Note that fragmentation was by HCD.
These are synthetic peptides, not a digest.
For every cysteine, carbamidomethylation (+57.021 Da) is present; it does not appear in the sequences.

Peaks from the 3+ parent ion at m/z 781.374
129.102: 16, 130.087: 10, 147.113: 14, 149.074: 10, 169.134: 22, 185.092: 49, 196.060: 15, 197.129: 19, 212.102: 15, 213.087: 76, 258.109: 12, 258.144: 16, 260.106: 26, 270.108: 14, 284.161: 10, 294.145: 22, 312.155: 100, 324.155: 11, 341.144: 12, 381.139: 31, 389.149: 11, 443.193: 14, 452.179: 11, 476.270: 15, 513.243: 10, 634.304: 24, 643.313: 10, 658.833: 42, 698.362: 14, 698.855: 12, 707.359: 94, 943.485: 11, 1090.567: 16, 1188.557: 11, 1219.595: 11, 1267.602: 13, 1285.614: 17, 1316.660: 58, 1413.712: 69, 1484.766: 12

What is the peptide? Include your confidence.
{"DPVMQEGTAPPEFSRSHSLEK": "99%"}

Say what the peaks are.
129.102: y1-H2O
130.087: y1-NH3
147.113: y1
169.134: internal PV-CO
185.092: a2
197.129: internal PV
213.087: b2
258.109: internal QE
258.144: y2-H2O
260.106: internal MQ
284.161: a3
294.145: b3-H2O
312.155: b3
324.155: internal PPE
389.149: internal MQE
443.193: b4
476.270: y4
658.833: y11^2
698.362: y12-H2O^2
698.855: y12-NH3^2
707.359: y12^2
943.485: y8
1090.567: y9
1219.595: y10
1316.660: y11
1413.712: y12
1484.766: y13

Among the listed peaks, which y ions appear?
y1, y4, y8, y9, y10, y11, y12 and y13.

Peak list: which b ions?
b2, b3 and b4.

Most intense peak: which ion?
m/z 312.155: b3, the first 3 residues (DPV), charge 1+.